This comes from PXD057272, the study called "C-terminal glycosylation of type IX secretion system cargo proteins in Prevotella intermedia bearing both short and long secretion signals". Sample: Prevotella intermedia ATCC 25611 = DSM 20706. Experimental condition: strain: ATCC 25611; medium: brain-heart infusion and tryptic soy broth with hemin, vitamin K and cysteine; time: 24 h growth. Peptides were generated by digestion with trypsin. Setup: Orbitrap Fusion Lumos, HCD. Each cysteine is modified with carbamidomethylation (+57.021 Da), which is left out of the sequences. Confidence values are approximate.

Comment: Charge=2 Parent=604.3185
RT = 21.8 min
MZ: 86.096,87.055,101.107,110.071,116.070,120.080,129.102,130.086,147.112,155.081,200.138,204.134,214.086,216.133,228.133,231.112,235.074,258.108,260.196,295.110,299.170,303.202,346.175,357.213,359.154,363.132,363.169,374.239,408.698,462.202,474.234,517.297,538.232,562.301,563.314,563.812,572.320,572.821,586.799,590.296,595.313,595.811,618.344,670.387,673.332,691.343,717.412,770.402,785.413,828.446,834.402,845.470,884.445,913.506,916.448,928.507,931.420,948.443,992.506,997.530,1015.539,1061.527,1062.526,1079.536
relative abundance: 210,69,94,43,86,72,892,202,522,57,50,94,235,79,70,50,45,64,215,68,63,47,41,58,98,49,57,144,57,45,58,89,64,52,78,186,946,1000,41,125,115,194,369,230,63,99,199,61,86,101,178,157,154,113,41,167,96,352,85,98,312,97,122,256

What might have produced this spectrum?
KSM[Oxidation]QVTE[Methyl]NIK, highly likely

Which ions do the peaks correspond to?
m/z 572.821: p-CH4SO(2+) 13C
m/z 572.320: p-CH4SO(2+)
m/z 129.102: y1-H2O
m/z 147.112: y1
m/z 618.344: y5
m/z 948.443: b8
m/z 1015.539: y9-CH4SO
m/z 1079.536: y9
m/z 260.196: y2
m/z 86.096: immonium L/I
m/z 130.086: y1-NH3
m/z 717.412: y6
m/z 595.811: p-NH3(2+)
m/z 834.402: b7
m/z 928.507: y8-CH4SO
m/z 845.470: y7
m/z 884.445: b8-CH4SO
m/z 374.239: y3
m/z 590.296: b5
m/z 1062.526: b9 13C
m/z 595.313: p-H2O(2+)
m/z 828.446: y7-NH3
m/z 691.343: b6
m/z 997.530: b9-CH4SO
m/z 359.154: internal TE[Methyl]N
m/z 1061.527: b9
m/z 931.420: b8-NH3
m/z 101.107: a1
m/z 517.297: y4
m/z 992.506: y8
m/z 216.133: b2
m/z 228.133: internal QV
m/z 87.055: immonium N
m/z 258.108: internal E[Methyl]N
m/z 299.170: b3-CH4SO
m/z 673.332: b6-H2O
m/z 770.402: b7-CH4SO
m/z 357.213: y3-NH3
m/z 363.169: b3
m/z 408.698: b7-H2O(2+)
m/z 562.301: a5
m/z 200.138: internal QV-CO
m/z 363.132: internal SM[Oxidation]Q
m/z 462.202: internal SM[Oxidation]QV
m/z 235.074: internal SM[Oxidation]
m/z 346.175: b6(2+)

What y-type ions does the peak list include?
y1, y2, y3, y4, y5, y6, y7, y8 and y9.

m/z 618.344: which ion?
You are looking at y5 at m/z 618.344, which corresponds to the last 5 residues (TENIK), charge 1+.

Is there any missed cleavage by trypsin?
The sequence shows 1: after K1.